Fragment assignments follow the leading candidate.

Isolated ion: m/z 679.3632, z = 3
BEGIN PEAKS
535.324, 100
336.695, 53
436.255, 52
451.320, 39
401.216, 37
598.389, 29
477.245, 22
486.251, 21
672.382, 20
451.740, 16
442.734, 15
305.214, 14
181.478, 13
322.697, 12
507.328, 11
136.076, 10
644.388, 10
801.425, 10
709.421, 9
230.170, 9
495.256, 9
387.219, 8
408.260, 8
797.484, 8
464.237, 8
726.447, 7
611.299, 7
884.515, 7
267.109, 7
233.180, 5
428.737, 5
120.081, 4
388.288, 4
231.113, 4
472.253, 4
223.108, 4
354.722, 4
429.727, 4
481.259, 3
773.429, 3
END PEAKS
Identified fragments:
- immonium F, 120.081
- immonium Y, 136.076
- HE internal, 267.109
- whole tag, 305.214
- b3++, 336.695
- b4++, 401.216
- a1, 408.260
- b1, 436.255
- b5-H2O++, 442.734
- y1, 451.320
- b5++, 451.740
- b6-H2O++, 486.251
- b6++, 495.256
- a2, 507.328
- b2, 535.324
- y2, 598.389
- b8-H2O++, 611.299
- a3, 644.388
- b3, 672.382
- y3-NH3, 709.421
- y3, 726.447
- a4, 773.429
- y4, 797.484
- b4, 801.425
- y5, 884.515
Sequence: (tmtpro)-MVHETSYSAQFK(tmtpro)
Certainty: firm
Competing matches: none
Molecular formula: C79[13C]14H144N18[15N]4O26S | Error: -0.8 ppm | Share of listed intensity explained: 82% | Backbone bonds with an ion: 11 of 11 | Stretches of unproven order: none

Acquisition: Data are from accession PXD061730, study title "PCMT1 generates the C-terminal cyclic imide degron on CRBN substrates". The study covers Homo sapiens and Mus musculus. Conditions of this sample: run type: fraction series; material: hippocampus; tmt channels: wild type and Crbn knockout mice (4 each); fraction: 14. Protease used: trypsin. These are HCD spectra acquired on Orbitrap Eclipse.